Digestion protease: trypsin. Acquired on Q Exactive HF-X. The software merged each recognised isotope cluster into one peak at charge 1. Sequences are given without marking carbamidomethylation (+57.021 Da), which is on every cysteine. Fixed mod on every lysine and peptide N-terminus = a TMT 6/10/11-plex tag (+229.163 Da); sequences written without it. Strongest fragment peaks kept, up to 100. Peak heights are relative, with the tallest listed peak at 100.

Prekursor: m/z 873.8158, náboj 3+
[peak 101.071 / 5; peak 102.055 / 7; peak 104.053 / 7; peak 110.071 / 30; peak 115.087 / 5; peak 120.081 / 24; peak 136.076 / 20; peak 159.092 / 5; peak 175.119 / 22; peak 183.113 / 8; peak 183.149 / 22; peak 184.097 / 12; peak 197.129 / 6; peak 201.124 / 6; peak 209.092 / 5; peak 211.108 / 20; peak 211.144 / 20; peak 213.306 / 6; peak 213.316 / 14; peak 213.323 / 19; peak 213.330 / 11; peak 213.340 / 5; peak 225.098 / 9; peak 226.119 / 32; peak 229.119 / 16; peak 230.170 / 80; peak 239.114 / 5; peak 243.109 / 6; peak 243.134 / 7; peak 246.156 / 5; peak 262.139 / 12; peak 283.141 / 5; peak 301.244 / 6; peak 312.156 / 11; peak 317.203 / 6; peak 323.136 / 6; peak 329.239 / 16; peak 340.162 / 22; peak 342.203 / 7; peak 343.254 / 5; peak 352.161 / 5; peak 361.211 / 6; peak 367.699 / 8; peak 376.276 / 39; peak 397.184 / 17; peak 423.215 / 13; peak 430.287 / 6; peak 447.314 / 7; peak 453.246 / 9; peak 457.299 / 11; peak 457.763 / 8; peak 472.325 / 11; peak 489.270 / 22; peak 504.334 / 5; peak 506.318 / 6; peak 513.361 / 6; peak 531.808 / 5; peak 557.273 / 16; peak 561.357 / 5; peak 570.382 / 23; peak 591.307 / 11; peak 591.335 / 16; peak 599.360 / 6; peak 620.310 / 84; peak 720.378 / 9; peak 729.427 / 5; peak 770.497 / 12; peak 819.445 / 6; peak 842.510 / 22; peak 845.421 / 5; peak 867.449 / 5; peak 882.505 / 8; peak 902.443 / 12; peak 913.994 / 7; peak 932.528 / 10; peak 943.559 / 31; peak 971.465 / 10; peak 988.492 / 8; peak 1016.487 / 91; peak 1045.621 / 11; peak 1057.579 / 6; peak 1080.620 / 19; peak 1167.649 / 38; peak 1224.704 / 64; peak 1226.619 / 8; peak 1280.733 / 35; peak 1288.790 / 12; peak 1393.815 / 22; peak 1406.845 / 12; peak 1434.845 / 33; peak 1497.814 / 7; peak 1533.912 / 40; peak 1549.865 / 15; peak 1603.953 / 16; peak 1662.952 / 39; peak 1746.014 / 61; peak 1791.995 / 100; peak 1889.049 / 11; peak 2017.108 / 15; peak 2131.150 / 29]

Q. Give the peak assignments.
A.
101.07 immonium Q
102.06 immonium E
104.05 immonium M
110.07 immonium H
175.12 y1
230.17 intact tag
246.16 y2
283.14 int(PQG)
361.21 b1
397.18 int(PQGN)
472.33 y4
489.27 b2
531.81 y9-18(2+)
620.31 b3
729.43 y6
842.51 y7
845.42 b5
902.44 b6
943.56 y8
988.49 a7
1016.49 b7
1057.58 y19-17(2+)
1080.62 y9
1167.65 y10
1226.62 b9
1280.73 y11
1393.82 y12
1603.95 y14

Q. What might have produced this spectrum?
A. MQMPQGNPLLLSHTLQELLAR (prob. 99%)

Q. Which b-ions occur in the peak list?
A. b1, b2, b3, b5, b6, b7 and b9.